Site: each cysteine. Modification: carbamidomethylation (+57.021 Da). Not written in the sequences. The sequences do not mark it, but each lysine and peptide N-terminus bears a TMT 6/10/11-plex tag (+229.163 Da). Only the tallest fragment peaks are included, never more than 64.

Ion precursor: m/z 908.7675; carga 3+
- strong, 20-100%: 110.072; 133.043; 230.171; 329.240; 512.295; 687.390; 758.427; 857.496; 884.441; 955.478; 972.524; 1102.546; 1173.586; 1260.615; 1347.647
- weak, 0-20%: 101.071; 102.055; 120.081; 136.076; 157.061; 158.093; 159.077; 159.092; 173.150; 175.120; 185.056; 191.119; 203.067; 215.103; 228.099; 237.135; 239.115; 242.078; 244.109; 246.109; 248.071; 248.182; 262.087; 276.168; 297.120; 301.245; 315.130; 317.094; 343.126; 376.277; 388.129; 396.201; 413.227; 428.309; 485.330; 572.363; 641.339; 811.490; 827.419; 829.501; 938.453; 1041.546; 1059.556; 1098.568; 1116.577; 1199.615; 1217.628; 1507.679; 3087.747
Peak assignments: {"758.427": "b6", "687.390": "b5", "857.496": "b7", "884.441": "y7", "972.524": "b8", "230.171": "tag ion", "955.478": "y8", "1102.546": "y9", "329.240": "b1", "1173.586": "y10", "1347.647": "y12", "133.043": "imm. C(cam)", "110.072": "imm. H", "512.295": "y4", "1260.615": "y11", "1217.628": "b11", "413.227": "y3", "120.081": "imm. F", "428.309": "b2", "175.120": "y1", "1059.556": "b9", "641.339": "y5", "1199.615": "b11-H2O", "276.168": "y2", "1098.568": "b10-H2O", "1507.679": "y13", "827.419": "y6", "1116.577": "b10", "301.245": "a1", "396.201": "y3-NH3", "572.363": "b4", "485.330": "b3", "159.092": "imm. W", "228.099": "internal-SGT-H2O", "159.077": "internal-GT", "215.103": "internal-VD", "203.067": "internal-SD", "237.135": "internal-VH", "102.055": "imm. E", "1041.546": "b9-H2O", "938.453": "y8-NH3", "246.109": "internal-SGT", "829.501": "a7", "185.056": "internal-SD-H2O", "262.087": "internal-TC", "158.093": "y1-NH3", "248.071": "internal-CS", "239.115": "internal-HT", "244.109": "internal-GW"}
Potential peptides:
#1 VVGSDAVDSGTCSSAFAGWEVHTR - 99%
Mods: only the fixed ones; Chemical formula: C113[13C]4H179N32[15N]O40S; Calculated mass: 2723.2812 Da; Error: -0.2 ppm; Cleavages seen: 23 of 23; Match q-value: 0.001; Species: Homo sapiens; Measured neutral mass: 2723.281 Da; Stretches of unproven order: none

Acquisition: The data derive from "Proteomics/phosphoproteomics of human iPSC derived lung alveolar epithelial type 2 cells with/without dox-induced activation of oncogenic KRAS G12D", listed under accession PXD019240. Sample species: Homo sapiens. The sample: strain: iPSC line with NKX2-1 GFP and SFTPC tdTomato reporters; material: iPSC-derived alveolar epithelial type 2 cells; genotype: doxycycline-inducible KRAS G12D in AAVS1; extract: whole proteome; tmt mix: doxycycline vs vehicle. Digestion protease: trypsin. Data acquired on Q Exactive HF-X. The software merged each recognised isotope cluster into one peak at charge 1.